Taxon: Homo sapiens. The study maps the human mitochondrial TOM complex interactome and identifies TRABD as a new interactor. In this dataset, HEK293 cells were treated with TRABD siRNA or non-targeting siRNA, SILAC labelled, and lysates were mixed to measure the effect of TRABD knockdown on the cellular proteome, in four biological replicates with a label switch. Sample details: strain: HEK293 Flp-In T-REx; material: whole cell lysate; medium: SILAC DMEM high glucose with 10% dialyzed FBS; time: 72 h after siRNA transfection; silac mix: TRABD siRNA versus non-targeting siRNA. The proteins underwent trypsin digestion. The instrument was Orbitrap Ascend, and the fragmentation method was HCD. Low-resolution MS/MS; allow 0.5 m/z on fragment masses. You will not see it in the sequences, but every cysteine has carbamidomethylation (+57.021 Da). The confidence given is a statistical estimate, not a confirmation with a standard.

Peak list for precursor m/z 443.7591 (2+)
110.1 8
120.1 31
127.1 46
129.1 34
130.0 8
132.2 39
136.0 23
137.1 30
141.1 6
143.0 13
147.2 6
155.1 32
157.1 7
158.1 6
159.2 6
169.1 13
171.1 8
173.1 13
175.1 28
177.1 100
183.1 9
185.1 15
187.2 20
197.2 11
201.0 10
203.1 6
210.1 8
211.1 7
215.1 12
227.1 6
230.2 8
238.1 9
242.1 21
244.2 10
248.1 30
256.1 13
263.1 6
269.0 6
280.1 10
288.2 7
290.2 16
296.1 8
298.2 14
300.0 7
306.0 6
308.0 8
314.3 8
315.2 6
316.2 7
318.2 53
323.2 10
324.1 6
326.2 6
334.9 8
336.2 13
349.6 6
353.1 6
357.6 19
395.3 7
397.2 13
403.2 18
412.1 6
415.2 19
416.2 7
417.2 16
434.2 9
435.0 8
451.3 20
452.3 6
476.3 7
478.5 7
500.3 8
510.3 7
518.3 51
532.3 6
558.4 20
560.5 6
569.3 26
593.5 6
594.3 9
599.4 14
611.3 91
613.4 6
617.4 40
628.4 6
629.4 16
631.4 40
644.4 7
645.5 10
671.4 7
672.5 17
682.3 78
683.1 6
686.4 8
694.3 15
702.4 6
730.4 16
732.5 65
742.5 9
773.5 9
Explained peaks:
  127.1 a2+
  136.0 imm. Y
  137.1 b2-H2O+ or y1-H2O+
  155.1 y1+ or b2+
  238.1 b3-H2O+
  256.1 b3+
  316.2 y5++
  318.2 y2+
  415.2 y7++
  417.2 y3+
  500.3 y4-H2O+
  518.3 y4+
  569.3 b6+
  613.4 y5-H2O+
  631.4 y5+
  732.5 y6+
Matches:
1) GPTLTVYK(+8)	very strong, 99%
Intensity explained: 27% | Organism: Homo sapiens | Order not shown by the fragments: Y7-K8